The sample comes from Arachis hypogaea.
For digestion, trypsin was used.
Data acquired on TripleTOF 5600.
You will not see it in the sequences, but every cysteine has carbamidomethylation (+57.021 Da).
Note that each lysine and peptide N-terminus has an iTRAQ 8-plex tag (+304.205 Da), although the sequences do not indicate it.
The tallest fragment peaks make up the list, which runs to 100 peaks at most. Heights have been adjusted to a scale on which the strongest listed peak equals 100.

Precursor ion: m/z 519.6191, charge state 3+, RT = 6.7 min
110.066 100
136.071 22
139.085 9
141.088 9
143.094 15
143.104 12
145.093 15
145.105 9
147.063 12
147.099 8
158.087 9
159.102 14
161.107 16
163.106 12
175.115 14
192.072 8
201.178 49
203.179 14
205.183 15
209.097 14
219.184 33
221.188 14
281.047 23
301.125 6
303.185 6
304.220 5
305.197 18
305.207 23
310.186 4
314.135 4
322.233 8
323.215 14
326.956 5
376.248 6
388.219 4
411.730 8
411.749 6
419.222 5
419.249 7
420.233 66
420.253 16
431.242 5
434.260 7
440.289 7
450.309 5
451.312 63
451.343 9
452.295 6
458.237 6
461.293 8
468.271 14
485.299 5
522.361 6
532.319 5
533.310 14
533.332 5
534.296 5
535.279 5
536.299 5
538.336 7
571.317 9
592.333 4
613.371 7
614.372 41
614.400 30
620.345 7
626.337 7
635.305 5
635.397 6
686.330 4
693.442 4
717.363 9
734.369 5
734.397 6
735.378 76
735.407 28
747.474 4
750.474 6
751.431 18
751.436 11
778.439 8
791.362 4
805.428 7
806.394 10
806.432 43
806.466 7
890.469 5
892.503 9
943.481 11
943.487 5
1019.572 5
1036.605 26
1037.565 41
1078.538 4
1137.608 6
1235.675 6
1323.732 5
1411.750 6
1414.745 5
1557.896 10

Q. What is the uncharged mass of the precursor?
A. Evaluating 3 × (m/z − 1.00728) gives 1555.835 Da.

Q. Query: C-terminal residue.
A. Lysine [K].

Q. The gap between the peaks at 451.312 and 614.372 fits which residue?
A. Measured gap 163.060 versus residue mass 163.063: a match to tyrosine (Y).

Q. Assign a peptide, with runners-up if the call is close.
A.
1. DISDAHYK (high, 99%)

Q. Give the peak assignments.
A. y4++ (411.749); b1 (420.233); y1 (451.312); b2 (533.332); y2 (614.372); b3 (620.345); b4-H2O (717.363); y3-NH3 (734.397); b4 (735.378); y3 (751.436); b5 (806.432); b6 (943.481); y7 (1137.608)

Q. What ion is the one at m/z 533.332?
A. The ion b2 accounts for m/z 533.332: the first 2 residues (DI), charge 1+.

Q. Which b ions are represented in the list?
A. b1, b2, b3, b4, b5 and b6.

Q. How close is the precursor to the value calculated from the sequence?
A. We calculate m/z 519.6225, so the error is -6.5 ppm.